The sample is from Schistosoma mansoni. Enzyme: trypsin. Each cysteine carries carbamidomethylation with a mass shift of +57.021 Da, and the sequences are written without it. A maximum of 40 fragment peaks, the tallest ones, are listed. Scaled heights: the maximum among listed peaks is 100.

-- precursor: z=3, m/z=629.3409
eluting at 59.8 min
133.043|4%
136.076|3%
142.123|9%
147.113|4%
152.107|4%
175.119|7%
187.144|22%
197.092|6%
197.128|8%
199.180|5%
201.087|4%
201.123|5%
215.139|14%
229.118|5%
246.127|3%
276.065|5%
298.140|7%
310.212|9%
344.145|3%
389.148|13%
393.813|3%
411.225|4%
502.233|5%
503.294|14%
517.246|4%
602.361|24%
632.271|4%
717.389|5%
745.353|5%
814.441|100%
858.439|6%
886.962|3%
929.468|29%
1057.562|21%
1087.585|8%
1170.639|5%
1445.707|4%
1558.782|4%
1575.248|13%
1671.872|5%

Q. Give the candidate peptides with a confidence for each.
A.
1. LTILDCLKDPDVSIQR, probability 99%

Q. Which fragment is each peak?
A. 175.119 [y1] | 503.294 [y4] | 602.361 [y5] | 717.389 [y6] | 814.441 [y7] | 929.468 [y8] | 1057.562 [y9] | 1170.639 [y10] | 1445.707 [y12] | 1558.782 [y13] | 1671.872 [y14] | 886.962 [y15^2+] | 215.139 [b2] | 197.128 [b2-H2O] | 310.212 [b3-H2O] | 187.144 [a2] | 201.123 [int(SI)] | 229.118 [int(LD)] | 276.065 [int(DC)] | 389.148 [int(LDC)] | 502.233 [int(ILDC)] | 517.246 [int(DCLK)] | 133.043 [imm. C(cam)]

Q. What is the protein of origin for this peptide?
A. AP-1 complex subunit gamma (A0A3Q0KJ72), residues 349 to 364 (other genes whose proteins hold it: 1).

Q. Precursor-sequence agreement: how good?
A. The error is +1.6 ppm, given a calculated m/z of 629.3399.

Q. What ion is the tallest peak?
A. The signal at m/z 814.441 corresponds to y7, namely the last 7 residues (PDVSIQR), charge 1+.

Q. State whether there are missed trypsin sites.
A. 1, located after K8.